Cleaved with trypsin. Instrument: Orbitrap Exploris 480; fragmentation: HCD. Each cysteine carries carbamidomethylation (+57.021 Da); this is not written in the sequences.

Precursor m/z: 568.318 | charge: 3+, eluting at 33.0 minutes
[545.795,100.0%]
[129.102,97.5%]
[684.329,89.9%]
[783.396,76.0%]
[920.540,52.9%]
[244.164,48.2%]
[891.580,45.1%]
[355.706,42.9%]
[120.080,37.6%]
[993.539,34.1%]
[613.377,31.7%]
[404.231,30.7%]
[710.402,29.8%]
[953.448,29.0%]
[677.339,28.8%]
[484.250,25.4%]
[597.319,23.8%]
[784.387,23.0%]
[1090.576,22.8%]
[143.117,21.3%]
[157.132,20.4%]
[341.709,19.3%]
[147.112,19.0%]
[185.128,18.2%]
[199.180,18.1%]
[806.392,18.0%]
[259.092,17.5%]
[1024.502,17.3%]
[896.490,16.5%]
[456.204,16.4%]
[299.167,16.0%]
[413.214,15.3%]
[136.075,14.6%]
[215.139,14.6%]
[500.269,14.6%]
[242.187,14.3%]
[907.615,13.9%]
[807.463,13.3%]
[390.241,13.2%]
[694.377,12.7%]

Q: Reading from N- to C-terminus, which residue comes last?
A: Lysine (K).

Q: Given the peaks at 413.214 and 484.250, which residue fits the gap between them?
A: They sit 71.036 apart, and that matches alanine (A) (residue mass 71.037).

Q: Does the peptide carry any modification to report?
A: The answer is no.

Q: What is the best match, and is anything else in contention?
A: LKEEIPPLVAEAHEK (secure)

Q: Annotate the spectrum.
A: y10(2+) at 545.80, y1-H2O at 129.10, y6 at 684.33, y7 at 783.40, b8 at 920.54, b6(2+) at 355.71, y9 at 993.54, b7(2+) at 404.23, b6 at 710.40, y4 at 484.25, y10 at 1090.58, y1 at 147.11, int EE at 259.09, y8 at 896.49, y3 at 413.21, b4 at 500.27, b2 at 242.19, b7 at 807.46

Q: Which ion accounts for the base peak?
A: m/z 545.795 represents y10(2+), namely the last 10 residues (PPLVAEAHEK), charge 2+.

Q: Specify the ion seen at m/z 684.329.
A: Peak m/z 684.329 -> y6: the last 6 residues (AEAHEK), charge 1+.

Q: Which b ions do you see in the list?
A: b2, b4, b6, b7 and b8.

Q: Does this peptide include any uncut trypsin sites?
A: missed=1; after K2.